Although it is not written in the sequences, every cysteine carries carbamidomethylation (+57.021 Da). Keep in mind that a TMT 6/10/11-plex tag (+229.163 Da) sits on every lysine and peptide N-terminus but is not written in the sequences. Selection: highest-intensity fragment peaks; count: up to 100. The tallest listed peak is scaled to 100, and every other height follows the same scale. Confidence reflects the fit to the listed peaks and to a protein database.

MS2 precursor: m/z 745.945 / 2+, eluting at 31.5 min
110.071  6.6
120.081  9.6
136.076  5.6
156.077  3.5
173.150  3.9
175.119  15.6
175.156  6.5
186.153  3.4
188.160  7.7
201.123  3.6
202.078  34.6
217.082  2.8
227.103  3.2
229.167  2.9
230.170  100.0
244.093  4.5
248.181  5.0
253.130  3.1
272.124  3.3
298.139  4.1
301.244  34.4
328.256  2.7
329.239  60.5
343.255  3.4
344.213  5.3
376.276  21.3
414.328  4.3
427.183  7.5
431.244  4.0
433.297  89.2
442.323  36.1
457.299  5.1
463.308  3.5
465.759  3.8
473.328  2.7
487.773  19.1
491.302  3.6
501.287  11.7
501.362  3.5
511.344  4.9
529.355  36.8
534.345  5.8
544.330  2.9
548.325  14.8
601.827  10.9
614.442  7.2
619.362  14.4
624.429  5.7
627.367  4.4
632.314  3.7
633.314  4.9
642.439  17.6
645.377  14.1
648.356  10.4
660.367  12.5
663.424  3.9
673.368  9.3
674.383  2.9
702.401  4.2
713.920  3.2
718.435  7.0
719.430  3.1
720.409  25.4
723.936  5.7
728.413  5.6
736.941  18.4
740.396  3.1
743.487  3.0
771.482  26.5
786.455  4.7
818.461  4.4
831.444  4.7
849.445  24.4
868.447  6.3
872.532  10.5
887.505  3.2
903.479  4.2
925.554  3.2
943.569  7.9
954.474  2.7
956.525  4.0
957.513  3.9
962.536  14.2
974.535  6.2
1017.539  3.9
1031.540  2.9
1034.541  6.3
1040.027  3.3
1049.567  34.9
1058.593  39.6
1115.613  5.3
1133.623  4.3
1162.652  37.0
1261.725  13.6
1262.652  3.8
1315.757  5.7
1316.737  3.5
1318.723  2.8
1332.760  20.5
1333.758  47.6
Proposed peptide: VLSIETADGK 0.99
Modifications: only the fixed ones
Formula: C60[13C]8H117N13[15N]2O21
Calculated mass: 1489.8758 Da
Matched intensity: 61%
Bonds covered: 9 of 9
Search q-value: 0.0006
From protein: Aminotransferase class V-fold PLP-dependent enzyme (EU348_11170, A0A411DMW1)
Protein positions: 103-112
Assignments: 201.12 [LS internal]; 230.17 [tag ion]; 244.09 [ADG internal]; 301.24 [a1]; 329.24 [b1]; 376.28 [y1]; 414.33 [a2]; 433.30 [y2]; 442.32 [b2]; 501.36 [a3]; 511.34 [b3-H2O]; 529.36 [b3]; 548.33 [y3]; 614.44 [a4]; 619.36 [y4]; 624.43 [b4-H2O]; 642.44 [b4]; 702.40 [y5-H2O]; 720.41 [y5]; 736.94 [parent-H2O²⁺]; 743.49 [a5]; 771.48 [b5]; 831.44 [y6-H2O]; 849.45 [y6]; 872.53 [b6]; 925.55 [b7-H2O]; 943.57 [b7]; 962.54 [y7]; 1049.57 [y8]; 1058.59 [b8]; 1115.61 [b9]; 1162.65 [y9]

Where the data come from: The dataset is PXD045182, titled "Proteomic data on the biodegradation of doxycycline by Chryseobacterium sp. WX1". Biological source: Chryseobacterium sp. P567. Digested with trypsin. Acquired on Orbitrap Exploris 480 with HCD.